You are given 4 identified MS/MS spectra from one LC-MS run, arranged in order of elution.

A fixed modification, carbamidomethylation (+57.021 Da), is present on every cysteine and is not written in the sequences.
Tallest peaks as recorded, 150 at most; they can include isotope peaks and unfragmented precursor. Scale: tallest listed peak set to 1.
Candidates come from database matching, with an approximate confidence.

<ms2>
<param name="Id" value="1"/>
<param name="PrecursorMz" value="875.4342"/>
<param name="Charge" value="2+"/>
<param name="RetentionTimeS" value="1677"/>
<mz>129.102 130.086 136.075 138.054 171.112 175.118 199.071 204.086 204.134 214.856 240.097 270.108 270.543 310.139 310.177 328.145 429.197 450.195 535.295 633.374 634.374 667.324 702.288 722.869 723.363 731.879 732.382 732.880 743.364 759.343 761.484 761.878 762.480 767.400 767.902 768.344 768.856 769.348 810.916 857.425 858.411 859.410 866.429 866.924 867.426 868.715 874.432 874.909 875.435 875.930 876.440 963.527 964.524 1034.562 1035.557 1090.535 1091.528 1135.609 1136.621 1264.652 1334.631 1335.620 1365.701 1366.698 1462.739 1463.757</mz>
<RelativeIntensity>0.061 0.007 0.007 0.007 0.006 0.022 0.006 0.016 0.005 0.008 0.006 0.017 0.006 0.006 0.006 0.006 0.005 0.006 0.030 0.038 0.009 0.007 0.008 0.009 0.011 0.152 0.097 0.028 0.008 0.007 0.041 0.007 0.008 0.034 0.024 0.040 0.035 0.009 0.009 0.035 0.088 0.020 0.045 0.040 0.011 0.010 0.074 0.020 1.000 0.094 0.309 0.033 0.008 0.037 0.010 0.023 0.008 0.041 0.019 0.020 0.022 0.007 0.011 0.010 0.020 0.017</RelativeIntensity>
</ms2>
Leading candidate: ESAPTETASDKPVYVR 99%
Modifications: none
Formula: C75H120N20O28
Order not fixed by the main ion series: S9-K11, P12-V15
Annotated peaks: 136.075 [Y immonium], 175.118 [y1], 199.071 [b2-H2O], 270.108 [b3-H2O], 429.197 [internal PTET], 633.374 [y5], 634.374 [y5 13C], 722.869 [y13-H2O++], 723.363 [y13-NH3++], 731.879 [y13++], 732.382 [y13++ 13C], 732.880 [y13++ 13C2], 767.400 [y14++], 767.902 [y14++ 13C], 810.916 [y15++], 866.429 [parent-H2O++], 866.924 [parent-H2O++ 13C], 867.426 [parent-H2O++ 13C2], 875.435 [parent++], 875.930 [parent++ 13C], 963.527 [y8], 964.524 [y8 13C], 1034.562 [y9], 1035.557 [y9 13C], 1135.609 [y10], 1136.621 [y10 13C], 1264.652 [y11], 1365.701 [y12], 1366.698 [y12 13C], 1462.739 [y13]

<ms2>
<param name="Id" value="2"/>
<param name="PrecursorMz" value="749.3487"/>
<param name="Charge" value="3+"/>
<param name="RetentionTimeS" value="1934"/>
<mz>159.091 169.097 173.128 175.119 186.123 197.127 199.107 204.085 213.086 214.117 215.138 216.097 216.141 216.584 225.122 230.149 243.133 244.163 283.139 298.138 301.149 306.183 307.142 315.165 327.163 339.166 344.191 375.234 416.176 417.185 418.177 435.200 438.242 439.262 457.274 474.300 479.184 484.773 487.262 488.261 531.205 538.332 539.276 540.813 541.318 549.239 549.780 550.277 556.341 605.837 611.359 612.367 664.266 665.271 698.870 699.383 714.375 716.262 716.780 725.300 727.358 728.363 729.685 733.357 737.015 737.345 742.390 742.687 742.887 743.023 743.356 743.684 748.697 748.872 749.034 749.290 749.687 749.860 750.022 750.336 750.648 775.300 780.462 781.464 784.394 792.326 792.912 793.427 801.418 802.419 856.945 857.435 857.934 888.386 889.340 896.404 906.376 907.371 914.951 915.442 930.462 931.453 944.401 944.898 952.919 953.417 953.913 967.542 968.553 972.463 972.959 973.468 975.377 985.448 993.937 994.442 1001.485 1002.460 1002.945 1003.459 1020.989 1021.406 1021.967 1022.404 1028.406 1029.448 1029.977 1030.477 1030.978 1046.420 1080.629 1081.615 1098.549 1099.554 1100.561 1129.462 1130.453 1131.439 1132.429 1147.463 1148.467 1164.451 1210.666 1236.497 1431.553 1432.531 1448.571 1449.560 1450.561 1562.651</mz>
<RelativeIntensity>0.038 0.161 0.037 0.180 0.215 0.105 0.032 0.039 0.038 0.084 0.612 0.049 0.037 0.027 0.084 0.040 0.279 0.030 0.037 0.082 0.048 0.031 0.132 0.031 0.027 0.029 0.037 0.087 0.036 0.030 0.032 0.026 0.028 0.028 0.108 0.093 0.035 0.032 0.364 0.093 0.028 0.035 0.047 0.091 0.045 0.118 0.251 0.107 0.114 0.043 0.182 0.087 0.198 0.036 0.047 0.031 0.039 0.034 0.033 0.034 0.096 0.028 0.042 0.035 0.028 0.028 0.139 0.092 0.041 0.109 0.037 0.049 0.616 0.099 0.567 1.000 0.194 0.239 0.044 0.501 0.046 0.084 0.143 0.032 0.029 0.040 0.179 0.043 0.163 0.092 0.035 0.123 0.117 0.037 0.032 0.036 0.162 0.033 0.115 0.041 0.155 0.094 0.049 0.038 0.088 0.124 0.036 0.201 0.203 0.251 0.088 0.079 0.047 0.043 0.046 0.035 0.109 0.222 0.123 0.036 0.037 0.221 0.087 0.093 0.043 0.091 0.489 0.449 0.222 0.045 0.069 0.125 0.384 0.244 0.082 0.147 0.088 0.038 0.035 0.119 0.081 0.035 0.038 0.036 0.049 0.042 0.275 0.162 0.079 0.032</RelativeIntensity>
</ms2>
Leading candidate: EIVNTKLPDSQDNQDNQCK 99%
Modifications: only the fixed ones
Formula: C90H148N28O37S
Order not fixed by the main ion series: E1-I2, N4-L7, P8-D9, S10-Q11, C18-K19
Annotated peaks: 215.138 [a2], 216.141 [a2 13C], 225.122 [b2-H2O], 243.133 [b2], 307.142 [y2], 315.165 [internal VNT], 344.191 [internal NTK], 418.177 [y3-NH3], 435.200 [y3], 439.262 [b8-H2O++], 457.274 [internal NTKL], 539.276 [b5-H2O], 549.239 [y4], 664.266 [y5], 665.271 [y5 13C], 716.262 [y12-NH3++], 775.300 [y6-NH3], 780.462 [b7-H2O], 781.464 [b7-H2O 13C], 792.326 [y6], 889.340 [y7-NH3], 906.376 [y7], 944.401 [y16-NH3++], 944.898 [y16-NH3++ 13C], 952.919 [y16++], 953.417 [y16++ 13C], 953.913 [y16++ 13C2], 993.937 [y17-NH3++], 994.442 [y17-NH3++ 13C], 1002.460 [y17++], 1021.406 [y8], 1022.404 [y8 13C], 1131.439 [y9-H2O], 1236.497 [y10], 1431.553 [y12-NH3], 1448.571 [y12]
Probable second peptide in the scan: GKDDDETSWELGGNKHVTVR, charge 3, m/z 748.36; its peaks: 175.119 [y1], 186.123 [b2], 301.149 [b3], 375.234 [y3], 416.176 [b4], 474.300 [y4], 531.205 [b5], 611.359 [y5], 967.542 [y9], 1080.629 [y10]

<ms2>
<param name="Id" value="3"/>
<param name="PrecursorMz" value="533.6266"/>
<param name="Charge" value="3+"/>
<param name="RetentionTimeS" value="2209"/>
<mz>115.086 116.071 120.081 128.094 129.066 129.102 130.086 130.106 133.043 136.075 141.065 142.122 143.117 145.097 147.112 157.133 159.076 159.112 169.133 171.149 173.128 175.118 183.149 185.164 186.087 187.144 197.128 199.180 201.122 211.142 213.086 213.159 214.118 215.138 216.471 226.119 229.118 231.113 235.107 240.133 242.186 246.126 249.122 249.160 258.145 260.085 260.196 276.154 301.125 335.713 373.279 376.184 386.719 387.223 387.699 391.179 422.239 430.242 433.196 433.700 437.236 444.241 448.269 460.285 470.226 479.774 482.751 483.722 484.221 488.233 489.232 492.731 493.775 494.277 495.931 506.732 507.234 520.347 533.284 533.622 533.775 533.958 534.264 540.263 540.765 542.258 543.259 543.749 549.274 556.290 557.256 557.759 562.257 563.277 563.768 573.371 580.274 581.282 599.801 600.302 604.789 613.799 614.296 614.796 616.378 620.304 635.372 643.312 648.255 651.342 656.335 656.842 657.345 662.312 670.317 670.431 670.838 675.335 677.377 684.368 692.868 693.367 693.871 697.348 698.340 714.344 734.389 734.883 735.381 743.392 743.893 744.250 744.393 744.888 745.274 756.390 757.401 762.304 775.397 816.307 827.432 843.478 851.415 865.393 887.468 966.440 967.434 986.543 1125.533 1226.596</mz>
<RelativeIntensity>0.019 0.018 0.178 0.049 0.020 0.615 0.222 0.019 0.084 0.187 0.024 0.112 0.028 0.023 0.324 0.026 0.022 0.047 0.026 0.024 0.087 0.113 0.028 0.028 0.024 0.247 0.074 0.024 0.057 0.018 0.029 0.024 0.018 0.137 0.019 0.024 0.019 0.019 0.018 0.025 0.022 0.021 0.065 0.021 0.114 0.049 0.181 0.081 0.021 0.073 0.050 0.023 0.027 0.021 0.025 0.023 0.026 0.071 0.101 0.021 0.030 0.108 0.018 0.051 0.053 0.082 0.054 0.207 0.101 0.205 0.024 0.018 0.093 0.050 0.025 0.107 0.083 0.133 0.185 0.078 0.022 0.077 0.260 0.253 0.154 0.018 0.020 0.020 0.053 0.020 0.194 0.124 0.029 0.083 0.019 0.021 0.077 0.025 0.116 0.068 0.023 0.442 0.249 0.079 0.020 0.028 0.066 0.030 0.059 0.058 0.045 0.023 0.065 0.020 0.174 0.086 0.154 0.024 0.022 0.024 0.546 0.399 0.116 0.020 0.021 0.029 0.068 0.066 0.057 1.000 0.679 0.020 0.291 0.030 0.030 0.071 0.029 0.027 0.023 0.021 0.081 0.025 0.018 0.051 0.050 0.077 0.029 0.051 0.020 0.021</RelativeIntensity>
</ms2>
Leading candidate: ITANRAEAHDFLLK 99%
Modifications: none
Formula: C71H115N21O21
Order not fixed by the main ion series: N4-E7
Annotated peaks: 120.081 [F immonium], 129.102 [y1-H2O], 130.086 [y1-NH3], 130.106 [y1-H2O 13C], 147.112 [y1], 186.087 [internal AN], 187.144 [y3++], 197.128 [b2-H2O], 215.138 [b2], 242.186 [y2-H2O], 260.196 [y2], 373.279 [y3], 376.184 [internal DFL], 386.719 [y6++], 387.223 [y6++ 13C], 422.239 [y7++], 482.751 [b9++], 495.931 [y13+++], 520.347 [y4], 533.622 [parent+++], 533.958 [parent+++ 13C], 540.263 [b10++], 540.765 [b10++ 13C], 604.789 [b11-H2O++], 613.799 [b11++], 614.296 [b11++ 13C], 614.796 [b11++ 13C2], 635.372 [y5], 657.345 [y11++], 692.868 [y12++], 693.367 [y12++ 13C], 693.871 [y12++ 13C2], 734.389 [y13-H2O++], 743.392 [y13++], 743.893 [y13++ 13C], 744.393 [y13++ 13C2], 744.888 [y13++ 13C3], 756.390 [b7], 827.432 [b8], 843.478 [y7], 1226.596 [b11]

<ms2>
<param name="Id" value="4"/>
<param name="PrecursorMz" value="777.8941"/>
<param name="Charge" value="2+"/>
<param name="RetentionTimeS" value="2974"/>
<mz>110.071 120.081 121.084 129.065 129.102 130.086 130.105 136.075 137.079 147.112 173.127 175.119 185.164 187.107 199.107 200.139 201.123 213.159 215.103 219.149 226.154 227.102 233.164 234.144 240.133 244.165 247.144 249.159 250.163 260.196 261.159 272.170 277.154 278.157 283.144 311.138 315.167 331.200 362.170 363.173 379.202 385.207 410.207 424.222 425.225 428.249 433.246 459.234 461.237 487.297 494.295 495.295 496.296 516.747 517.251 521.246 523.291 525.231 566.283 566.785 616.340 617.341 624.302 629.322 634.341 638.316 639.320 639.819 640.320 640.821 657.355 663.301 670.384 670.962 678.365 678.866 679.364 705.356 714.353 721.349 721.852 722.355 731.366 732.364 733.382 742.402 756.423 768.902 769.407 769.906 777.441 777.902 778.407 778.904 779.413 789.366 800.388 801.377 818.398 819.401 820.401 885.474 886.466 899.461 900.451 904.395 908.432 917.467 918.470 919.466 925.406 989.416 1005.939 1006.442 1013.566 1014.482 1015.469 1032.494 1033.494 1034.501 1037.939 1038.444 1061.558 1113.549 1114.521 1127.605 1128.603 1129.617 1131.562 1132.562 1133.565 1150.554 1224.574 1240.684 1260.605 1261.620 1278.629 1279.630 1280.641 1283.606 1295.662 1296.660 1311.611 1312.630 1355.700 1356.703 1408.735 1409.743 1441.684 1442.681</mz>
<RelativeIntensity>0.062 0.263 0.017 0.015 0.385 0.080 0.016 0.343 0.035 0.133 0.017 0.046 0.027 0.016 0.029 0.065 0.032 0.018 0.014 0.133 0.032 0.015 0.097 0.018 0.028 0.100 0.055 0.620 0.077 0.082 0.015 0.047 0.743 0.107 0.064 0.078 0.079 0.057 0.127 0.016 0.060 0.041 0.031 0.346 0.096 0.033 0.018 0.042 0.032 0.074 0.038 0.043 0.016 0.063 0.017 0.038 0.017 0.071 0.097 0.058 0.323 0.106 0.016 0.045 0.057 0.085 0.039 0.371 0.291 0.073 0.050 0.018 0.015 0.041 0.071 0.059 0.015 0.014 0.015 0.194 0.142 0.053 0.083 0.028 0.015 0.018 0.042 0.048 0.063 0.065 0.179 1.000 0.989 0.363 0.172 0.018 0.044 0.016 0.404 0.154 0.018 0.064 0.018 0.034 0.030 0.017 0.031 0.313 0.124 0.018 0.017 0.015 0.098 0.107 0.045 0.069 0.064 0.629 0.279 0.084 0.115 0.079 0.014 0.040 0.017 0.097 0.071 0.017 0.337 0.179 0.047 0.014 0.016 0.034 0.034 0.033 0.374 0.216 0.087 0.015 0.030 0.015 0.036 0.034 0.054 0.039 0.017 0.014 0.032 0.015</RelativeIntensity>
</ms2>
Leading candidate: IYFVDVSDERSPK 99%
Modifications: none
Formula: C70H107N17O23
Order not fixed by the main ion series: none
Annotated peaks: 120.081 [F immonium], 121.084 [F immonium 13C], 129.102 [y1-H2O], 130.086 [y1-NH3], 130.105 [y1-H2O 13C], 136.075 [Y immonium], 137.079 [Y immonium 13C], 147.112 [y1], 187.107 [internal VS], 215.103 [internal VD], 219.149 [internal FV-CO], 226.154 [y2-H2O], 244.165 [y2], 247.144 [internal FV], 249.159 [a2], 250.163 [a2 13C], 277.154 [b2], 278.157 [b2 13C], 283.144 [internal YF-CO], 311.138 [internal YF], 331.200 [y3], 362.170 [internal FVD], 363.173 [internal FVD 13C], 410.207 [internal YFV], 424.222 [b3], 425.225 [b3 13C], 459.234 [y8++], 461.237 [internal FVDV], 487.297 [y4], 495.295 [a4], 496.296 [a4 13C], 516.747 [y9++], 517.251 [y9++ 13C], 523.291 [b4], 525.231 [internal YFVD], 566.283 [y10++], 566.785 [y10++ 13C], 616.340 [y5], 617.341 [y5 13C], 638.316 [b5], 639.320 [b5 13C], 639.819 [y11++], 640.320 [y11++ 13C], 640.821 [y11++ 13C2], 721.349 [y12++], 721.852 [y12++ 13C], 722.355 [y12++ 13C2], 731.366 [y6], 732.364 [y6 13C], 800.388 [y7-H2O], 801.377 [y7-NH3], 818.398 [y7], 819.401 [y7 13C], 820.401 [y7 13C2], 899.461 [y8-H2O], 917.467 [y8], 918.470 [y8 13C], 919.466 [y8 13C2], 1014.482 [y9-H2O], 1015.469 [y9-NH3], 1032.494 [y9], 1033.494 [y9 13C], 1034.501 [y9 13C2], 1113.549 [y10-H2O], 1131.562 [y10], 1132.562 [y10 13C], 1133.565 [y10 13C2], 1278.629 [y11], 1279.630 [y11 13C], 1280.641 [y11 13C2], 1311.611 [b11], 1441.684 [y12], 1442.681 [y12 13C]

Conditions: This one is from Nasonia vitripennis. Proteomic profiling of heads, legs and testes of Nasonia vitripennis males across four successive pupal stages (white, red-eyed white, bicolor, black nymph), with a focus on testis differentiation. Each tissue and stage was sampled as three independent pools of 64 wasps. Enzyme used for proteolysis: trypsin. Spectra from Q Exactive HF.